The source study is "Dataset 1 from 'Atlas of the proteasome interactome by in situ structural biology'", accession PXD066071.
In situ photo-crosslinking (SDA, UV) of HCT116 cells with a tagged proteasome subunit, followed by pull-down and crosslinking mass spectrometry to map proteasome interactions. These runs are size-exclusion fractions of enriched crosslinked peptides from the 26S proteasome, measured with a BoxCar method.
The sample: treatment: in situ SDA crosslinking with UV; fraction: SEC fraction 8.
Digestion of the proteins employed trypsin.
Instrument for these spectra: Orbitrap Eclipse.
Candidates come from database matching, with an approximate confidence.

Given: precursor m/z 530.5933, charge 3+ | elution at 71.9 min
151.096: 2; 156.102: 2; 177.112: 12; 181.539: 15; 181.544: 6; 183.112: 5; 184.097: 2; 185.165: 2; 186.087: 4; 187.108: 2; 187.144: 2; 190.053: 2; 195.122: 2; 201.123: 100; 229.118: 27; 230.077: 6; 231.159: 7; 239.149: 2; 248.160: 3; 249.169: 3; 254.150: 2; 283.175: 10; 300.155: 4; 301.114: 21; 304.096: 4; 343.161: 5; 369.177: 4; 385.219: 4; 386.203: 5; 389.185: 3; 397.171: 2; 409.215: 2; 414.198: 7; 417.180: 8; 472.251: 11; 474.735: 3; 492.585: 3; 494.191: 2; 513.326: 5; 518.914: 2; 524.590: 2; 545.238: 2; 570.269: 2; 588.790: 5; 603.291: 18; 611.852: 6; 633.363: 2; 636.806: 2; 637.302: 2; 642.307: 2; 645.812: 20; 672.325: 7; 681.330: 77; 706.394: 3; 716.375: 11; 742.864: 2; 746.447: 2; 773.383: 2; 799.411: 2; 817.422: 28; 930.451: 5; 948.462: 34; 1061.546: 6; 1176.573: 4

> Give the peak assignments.
internal AN at 186.09 | a2 at 201.12 | b2 at 229.12 | internal ND at 230.08 | y2 at 248.16 | b3 at 300.16 | internal AND at 301.11 | internal NDI at 343.16 | y3 at 385.22 | a4 at 386.20 | b4-17 at 397.17 | y7^2 at 409.22 | b4 at 414.20 | y4 at 472.25 | y8^2 at 474.74 | p-18^3 at 524.59 | y10^2 at 588.79 | y5 at 603.29 | y11-18^2 at 636.81 | y11-17^2 at 637.30 | b6 at 642.31 | y11^2 at 645.81 | y12-18^2 at 672.33 | y12^2 at 681.33 | y6 at 716.38 | y7-18 at 799.41 | y7 at 817.42 | y8-18 at 930.45 | y8 at 948.46 | y9 at 1061.55 | y10 at 1176.57

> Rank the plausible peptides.
DLANDIMTLMSHTK (very high, 99%)

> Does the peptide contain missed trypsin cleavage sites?
None present.

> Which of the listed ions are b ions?
b2, b3, b4 and b6.